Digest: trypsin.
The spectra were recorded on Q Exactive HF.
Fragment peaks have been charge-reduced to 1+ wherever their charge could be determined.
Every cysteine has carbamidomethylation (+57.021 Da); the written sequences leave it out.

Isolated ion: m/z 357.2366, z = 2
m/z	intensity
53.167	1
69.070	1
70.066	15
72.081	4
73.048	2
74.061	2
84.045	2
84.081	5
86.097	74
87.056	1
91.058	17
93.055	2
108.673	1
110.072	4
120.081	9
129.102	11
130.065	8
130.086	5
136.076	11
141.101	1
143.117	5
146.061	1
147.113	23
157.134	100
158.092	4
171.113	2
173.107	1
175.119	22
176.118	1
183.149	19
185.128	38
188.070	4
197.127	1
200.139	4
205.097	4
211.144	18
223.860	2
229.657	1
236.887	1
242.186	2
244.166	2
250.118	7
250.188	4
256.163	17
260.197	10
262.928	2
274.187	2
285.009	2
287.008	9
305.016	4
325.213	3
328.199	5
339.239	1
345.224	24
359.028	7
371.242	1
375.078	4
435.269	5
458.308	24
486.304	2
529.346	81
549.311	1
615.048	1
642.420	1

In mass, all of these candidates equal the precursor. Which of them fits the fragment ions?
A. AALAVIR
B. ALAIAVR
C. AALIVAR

Choice B, ALAIAVR. b and y ion matches: 5 for A, 8 for B and 6 for C.

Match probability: 0.99
Assigned peaks:
a2 157.13
y5 529.35
imm L/I 86.10
b2 185.13
y4 458.31
y3 345.22
y1 175.12
b3 256.16
y3-NH3 328.20
int(AV-CO) 143.12
imm V 72.08
y1-NH3 158.09
y2 274.19
int(AV) 171.11
y4++ 229.66